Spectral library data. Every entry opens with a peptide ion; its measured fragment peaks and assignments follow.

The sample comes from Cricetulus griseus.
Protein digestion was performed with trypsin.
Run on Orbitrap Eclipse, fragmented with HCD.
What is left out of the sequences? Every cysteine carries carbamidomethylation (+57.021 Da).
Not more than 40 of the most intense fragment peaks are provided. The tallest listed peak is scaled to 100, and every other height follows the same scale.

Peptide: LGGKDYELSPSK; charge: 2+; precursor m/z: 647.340
(129.102 55) "y(1)-H2O"; (130.086 12) "y(1)-NH3"; (133.043 10); (147.113 26) "y(1)"; (171.076 10)
(185.092 10) "internal-SP"; (186.124 21) "internal-GK"; (189.069 10); (234.091 15); (234.145 22) "y(2)"
(243.145 13) "internal-GGK"; (258.109 10); (262.086 12); (313.187 12) "y(3)-H2O"; (331.198 100) "y(3)"
(418.230 39) "y(4)"; (471.257 14) "b(5)"; (531.315 20) "y(5)"; (533.776 17) "y(9)++"; (562.286 29) "y(10)++"
(590.797 90) "y(11)++"; (615.804 10); (638.333 35) "parent-H2O++"; (660.357 13) "y(6)"; (724.354 13)
(763.362 19) "b(7)"; (798.411 10); (823.420 30) "y(7)"; (839.399 20); (850.396 11)
(876.446 17) "b(8)"; (890.445 18); (891.449 19); (927.455 10); (938.447 64) "y(8)"
(945.468 11) "b(9)-H2O"; (963.479 37) "b(9)"; (989.515 11); (990.518 13); (1180.584 15) "y(11)"
Probability: 0.99

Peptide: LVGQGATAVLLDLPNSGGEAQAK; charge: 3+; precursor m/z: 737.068
(185.165 6) "a(2)"; (212.103 7) "internal-PN"; (213.160 5) "b(2)"; (218.150 4) "y(2)"; (229.119 4) "internal-LD"
(299.136 3) "internal-PNS"; (342.203 13) "internal-LLD"; (399.231 5); (417.247 6) "y(4)"; (455.773 7)
(470.729 6) "y(10)-H2O++"; (471.223 10) "y(10)-NH3++"; (479.734 47) "y(10)++"; (512.313 4); (513.306 3)
(536.277 6) "y(11)++"; (585.301 3) "y(6)-H2O"; (603.311 5) "y(6)"; (660.333 12) "y(7)"; (680.374 6) "b(8)-H2O"
(698.385 12) "b(8)"; (741.318 3); (747.365 17) "y(8)"; (752.341 4); (779.443 8) "b(9)-H2O"
(797.453 28) "b(9)"; (811.469 3); (844.383 3) "y(9)-NH3"; (861.408 16) "y(9)"; (892.527 5) "b(10)-H2O"
(910.537 18) "b(10)"; (926.495 3); (940.450 4) "y(10)-H2O"; (941.437 10) "y(10)-NH3"; (958.460 100) "y(10)"
(1023.621 3) "b(11)"; (1071.545 6) "y(11)"; (1138.649 21) "b(12)"; (1186.571 13) "y(12)"; (1299.655 4) "y(13)"
Probability: 0.99

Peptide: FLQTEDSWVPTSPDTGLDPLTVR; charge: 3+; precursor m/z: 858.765
(159.091 9) "Imm-W"; (171.112 7) "internal-GL"; (175.119 21) "y(1)"; (181.097 14) "internal-PT-H2O"; (181.623 20)
(199.107 9) "internal-PT"; (213.087 15) "internal-PD"; (233.165 11) "a(2)"; (268.129 29) "internal-PTS-H2O"; (286.140 16) "internal-PTS"
(389.218 9) "b(3)"; (498.220 6) "internal-PTSPD"; (583.315 9) "y(11)-H2O++"; (585.372 100) "y(5)"; (592.320 30) "y(11)++"
(599.266 11) "internal-PTSPDT"; (626.831 12) "y(12)-H2O++"; (635.836 19) "y(12)++"; (700.399 25) "y(6)"; (703.337 10)
(725.880 15) "y(14)-H2O++"; (734.337 6) "b(6)"; (734.886 94) "y(14)++"; (803.357 7) "b(7)-H2O"; (813.483 9) "y(7)"
(821.368 8) "b(7)"; (870.505 22) "y(8)"; (884.402 13); (971.550 31) "y(9)"; (979.454 8) "a(8)"
(989.439 10) "b(8)-H2O"; (1007.451 10) "b(8)"; (1086.578 14) "y(10)"; (1088.505 18) "b(9)-H2O"; (1106.521 15) "b(9)"
(1183.633 75) "y(11)"; (1270.665 17) "y(12)"; (1371.719 9) "y(13)"; (1450.754 7) "y(14)-H2O"; (1468.766 33) "y(14)"
Probability: 0.99

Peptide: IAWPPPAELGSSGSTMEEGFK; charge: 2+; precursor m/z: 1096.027
(159.092 16) "Imm-W"; (195.113 3) "internal-PP"; (247.145 2); (256.145 2); (282.182 3)
(294.182 2) "y(2)"; (298.140 2) "internal-PAE"; (351.204 5) "y(3)"; (363.204 2) "internal-PPPA"; (371.209 3) "b(3)"
(395.194 2) "internal-PPAE"; (468.261 7) "b(4)"; (480.246 4) "y(4)"; (492.246 4) "internal-PPPAE"; (605.331 3) "internal-PPPAEL"
(609.289 2) "y(5)"; (813.871 6) "y(16)++"; (814.372 7) "y(16)++ 13C"; (853.894 2); (862.397 38) "y(17)++"
(901.921 3) "y(18)-H2O++"; (910.924 80) "y(18)++"; (911.425 100) "y(18)++ 13C"; (923.470 2); (985.432 3) "y(9)"
(1003.964 3) "y(19)++"; (1004.465 6) "y(19)++ 13C"; (1072.463 3) "y(10)"; (1121.605 2); (1159.495 3) "y(11)"
(1216.517 10) "y(12)"; (1329.600 6) "y(13)"; (1341.600 2); (1458.643 3) "y(14)"; (1470.642 2)
(1471.646 2); (1529.679 2) "y(15)"; (1626.731 11) "y(16)"; (1723.785 17) "y(17)"; (1820.838 7) "y(18)"
Probability: 0.99